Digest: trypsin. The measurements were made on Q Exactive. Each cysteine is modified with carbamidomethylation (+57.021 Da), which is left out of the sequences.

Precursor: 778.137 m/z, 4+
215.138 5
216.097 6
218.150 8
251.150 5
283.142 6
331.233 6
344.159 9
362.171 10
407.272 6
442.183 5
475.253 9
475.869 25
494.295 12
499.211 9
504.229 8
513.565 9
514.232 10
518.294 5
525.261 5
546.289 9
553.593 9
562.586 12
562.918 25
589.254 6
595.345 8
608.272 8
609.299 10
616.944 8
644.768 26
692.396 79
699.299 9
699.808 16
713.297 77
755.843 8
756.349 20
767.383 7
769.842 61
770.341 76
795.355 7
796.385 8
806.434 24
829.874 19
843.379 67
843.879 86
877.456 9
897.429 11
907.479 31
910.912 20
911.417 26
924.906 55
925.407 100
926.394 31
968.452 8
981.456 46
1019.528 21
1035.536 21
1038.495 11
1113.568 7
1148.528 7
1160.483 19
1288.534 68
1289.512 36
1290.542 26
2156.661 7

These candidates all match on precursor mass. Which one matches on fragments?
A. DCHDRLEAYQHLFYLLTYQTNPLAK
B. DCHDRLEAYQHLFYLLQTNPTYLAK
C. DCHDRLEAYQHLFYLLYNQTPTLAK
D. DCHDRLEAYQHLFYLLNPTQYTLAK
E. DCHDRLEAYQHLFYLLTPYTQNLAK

DCHDRLEAYQHLFYLLQTNPTYLAK, option B. The number of matched b and y ions is 17 for A, 21 for B, 17 for C, 19 for D and 17 for E.

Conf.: confident, 99%
Fragment assignments: 925.407 b14++ isotope | 843.879 b13++ isotope | 692.396 y6 | 713.297 b11++ | 770.341 b12++ isotope | 1288.534 b10 | 843.379 b13++ | 769.842 b12++ | 924.906 b14++ | 981.456 b15++ | 907.479 y8 | 644.768 b10++ | 475.869 b11+++ | 806.434 y7 | 1035.536 y9 | 1160.483 b9 | 494.295 y4 | 562.586 b13+++ | 362.171 internal-PTY | 513.565 b12+++ | 499.211 b8++ | 475.253 internal-PTYL | 546.289 internal-PTYLA | 344.159 internal-PTY-H2O | 218.150 y2 | 616.944 b14+++ | 595.345 y5 | 331.233 y3 | 216.097 internal-TN | 518.294 internal-YLLQ | 251.150 internal-HL